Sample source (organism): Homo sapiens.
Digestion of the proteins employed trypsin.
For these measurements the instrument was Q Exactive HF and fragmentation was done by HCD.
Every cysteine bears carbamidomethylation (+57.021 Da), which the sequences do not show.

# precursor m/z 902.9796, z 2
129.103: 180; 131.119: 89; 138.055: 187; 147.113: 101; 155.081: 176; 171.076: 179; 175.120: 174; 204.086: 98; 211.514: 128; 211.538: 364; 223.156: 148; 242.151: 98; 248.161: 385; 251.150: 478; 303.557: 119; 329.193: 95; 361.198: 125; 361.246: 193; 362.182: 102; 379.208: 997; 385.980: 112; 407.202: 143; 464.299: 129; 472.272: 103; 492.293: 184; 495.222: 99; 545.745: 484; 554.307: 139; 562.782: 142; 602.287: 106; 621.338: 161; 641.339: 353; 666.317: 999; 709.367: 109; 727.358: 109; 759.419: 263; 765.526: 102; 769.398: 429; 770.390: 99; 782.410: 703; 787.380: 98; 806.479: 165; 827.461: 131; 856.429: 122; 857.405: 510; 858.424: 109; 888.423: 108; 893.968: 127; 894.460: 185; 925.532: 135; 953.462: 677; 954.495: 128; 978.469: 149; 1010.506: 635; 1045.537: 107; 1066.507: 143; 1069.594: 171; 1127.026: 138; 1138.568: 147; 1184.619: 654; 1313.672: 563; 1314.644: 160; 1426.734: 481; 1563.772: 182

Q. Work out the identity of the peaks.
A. y1 147.11; y2 248.16; y3 361.25; y7 827.46; y9 1069.59; y10 1184.62; y11 1313.67; y12 1426.73; y13++ 782.41; b2 242.15; b3 379.21; b4 492.29; b5 621.34; b11++ 666.32; y1-H2O 129.10; b3-H2O 361.20; b3-NH3 362.18; b13-H2O++ 770.39; a4 464.30; precursor-H2O++ 893.97; precursor-NH3++ 894.46; internal-HL-CO 223.16; internal-HL 251.15; internal-HLEN[Deamidated] 495.22

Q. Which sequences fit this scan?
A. LQHLEN[Deamidated]ELTHDIITK
Estimated confidence: 99%

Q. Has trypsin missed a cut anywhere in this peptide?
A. No, none.

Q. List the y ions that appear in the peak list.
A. y1, y2, y3, y7, y9, y10, y11, y12 and y13.

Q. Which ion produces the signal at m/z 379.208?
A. Identity of m/z 379.208: b3 - the first 3 residues (LQH), charge 1+.

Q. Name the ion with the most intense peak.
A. Assignment for m/z 666.317: b11++, i.e. the first 11 residues (LQHLENELTHD), charge 2+.